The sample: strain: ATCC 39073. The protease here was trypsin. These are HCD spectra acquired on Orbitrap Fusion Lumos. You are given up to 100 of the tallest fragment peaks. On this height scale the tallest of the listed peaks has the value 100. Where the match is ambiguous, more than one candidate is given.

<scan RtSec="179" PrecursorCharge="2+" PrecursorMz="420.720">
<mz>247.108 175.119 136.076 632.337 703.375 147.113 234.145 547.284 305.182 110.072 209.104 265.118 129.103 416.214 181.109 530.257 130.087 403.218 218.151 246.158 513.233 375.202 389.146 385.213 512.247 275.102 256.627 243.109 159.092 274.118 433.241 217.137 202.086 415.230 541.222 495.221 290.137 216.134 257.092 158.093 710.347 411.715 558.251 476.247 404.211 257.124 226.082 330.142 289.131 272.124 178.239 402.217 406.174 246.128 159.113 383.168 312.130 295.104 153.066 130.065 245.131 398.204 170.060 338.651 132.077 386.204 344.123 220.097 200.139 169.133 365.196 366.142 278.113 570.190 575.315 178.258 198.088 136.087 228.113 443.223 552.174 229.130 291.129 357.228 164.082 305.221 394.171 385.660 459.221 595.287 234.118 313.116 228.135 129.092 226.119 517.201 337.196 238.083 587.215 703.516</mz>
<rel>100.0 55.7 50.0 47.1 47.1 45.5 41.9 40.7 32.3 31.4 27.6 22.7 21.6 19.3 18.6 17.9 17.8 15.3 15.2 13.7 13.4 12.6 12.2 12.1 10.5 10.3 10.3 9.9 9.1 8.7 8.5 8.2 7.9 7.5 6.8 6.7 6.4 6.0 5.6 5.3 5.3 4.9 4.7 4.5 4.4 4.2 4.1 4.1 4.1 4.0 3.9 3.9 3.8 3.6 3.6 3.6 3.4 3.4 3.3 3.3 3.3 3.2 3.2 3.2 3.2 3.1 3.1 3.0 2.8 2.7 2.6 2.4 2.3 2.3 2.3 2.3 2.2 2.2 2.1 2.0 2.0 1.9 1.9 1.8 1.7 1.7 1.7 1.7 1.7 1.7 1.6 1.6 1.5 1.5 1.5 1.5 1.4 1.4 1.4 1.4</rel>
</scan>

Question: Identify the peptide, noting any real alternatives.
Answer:
  HAGVTEAR [very high]

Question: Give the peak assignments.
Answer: y1 at 175.119 | y6 at 632.337 | y7 at 703.375 | immonium H at 110.072 | b2 at 209.104 | a2 at 181.109 | y2 at 246.158 | y3 at 375.202 | y1-NH3 at 158.093 | parent-H2O^2 at 411.715 | y4 at 476.247 | b4 at 365.196 | y5 at 575.315 | y2-NH3 at 229.130 | y4-NH3 at 459.221 | b6 at 595.287 | int AGV at 228.135
Likely also present: EYNQSAK, 2+, precursor 420.20. Ions: y1 at 147.113 | y2 at 218.151 | y3 at 305.182 | y4 at 433.241 | y5 at 547.284 | y6 at 710.347